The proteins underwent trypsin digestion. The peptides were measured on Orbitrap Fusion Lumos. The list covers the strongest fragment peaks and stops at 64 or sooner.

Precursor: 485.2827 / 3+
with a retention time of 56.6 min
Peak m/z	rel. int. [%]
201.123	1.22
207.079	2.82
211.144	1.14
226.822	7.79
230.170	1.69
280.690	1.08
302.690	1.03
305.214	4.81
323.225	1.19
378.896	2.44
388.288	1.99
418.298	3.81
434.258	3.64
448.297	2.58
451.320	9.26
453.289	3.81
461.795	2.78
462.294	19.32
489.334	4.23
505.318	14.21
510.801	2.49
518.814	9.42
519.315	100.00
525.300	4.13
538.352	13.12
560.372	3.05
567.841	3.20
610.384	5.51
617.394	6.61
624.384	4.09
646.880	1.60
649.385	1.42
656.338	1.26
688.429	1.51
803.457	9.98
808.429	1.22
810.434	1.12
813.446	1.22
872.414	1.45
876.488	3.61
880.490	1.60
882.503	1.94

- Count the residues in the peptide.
  Number of residues: 8.

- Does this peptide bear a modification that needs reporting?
  Yes, it carries a TMTpro tag on the N-terminus and a TMTpro tag on K3.

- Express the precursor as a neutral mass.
  Take the m/z, subtract 1.00728, multiply what remains by 3, and you get 1452.826 Da.

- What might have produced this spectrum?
  (tmtpro)-EGK(tmtpro)NPLMG [probable]

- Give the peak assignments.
  y2 207.079 | y7²⁺ 510.801 | b1 434.258 | b3²⁺ 462.294 | b4²⁺ 519.315 | b5²⁺ 567.841 | b6²⁺ 624.384 | b3-H2O²⁺ 453.289 | PL internal 211.144 | tag ion 305.214

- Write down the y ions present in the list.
  y2 and y7.

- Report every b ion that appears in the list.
  b1, b3, b4, b5 and b6.